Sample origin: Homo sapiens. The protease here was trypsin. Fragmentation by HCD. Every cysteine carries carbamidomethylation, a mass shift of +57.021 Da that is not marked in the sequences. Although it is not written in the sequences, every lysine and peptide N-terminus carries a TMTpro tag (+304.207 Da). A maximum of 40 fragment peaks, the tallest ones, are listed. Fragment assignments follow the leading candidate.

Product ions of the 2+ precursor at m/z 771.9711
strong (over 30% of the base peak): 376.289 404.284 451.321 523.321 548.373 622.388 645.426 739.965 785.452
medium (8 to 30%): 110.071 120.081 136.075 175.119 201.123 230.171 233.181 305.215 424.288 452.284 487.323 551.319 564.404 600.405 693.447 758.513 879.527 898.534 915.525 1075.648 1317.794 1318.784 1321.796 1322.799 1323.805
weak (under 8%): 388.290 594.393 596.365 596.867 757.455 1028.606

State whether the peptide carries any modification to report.
Yes, it carries oxidation on M2.

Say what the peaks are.
y1 +K 451.32
y2 +L 564.40
y3 +E 693.45
y4 +W 879.53
b1 +V 404.28
b2 +M(ox) 551.32
y6-CH4SO 1075.65
b2-CH4SO 487.32
b3-CH4SO 600.41
b5-CH4SO 915.53
b6-CH4SO 1028.61
a1 376.29
a2 523.32
precursor-CH4SO(2+) 739.97
tag ion 305.22

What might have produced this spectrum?
VM(ox)IWELK, probability 90%
Another precursor seems to contribute: FAVYLPPK [z=2] - y2 548.37, b3 622.39, y3 645.43, y4 758.51, b4 785.45, b5 898.53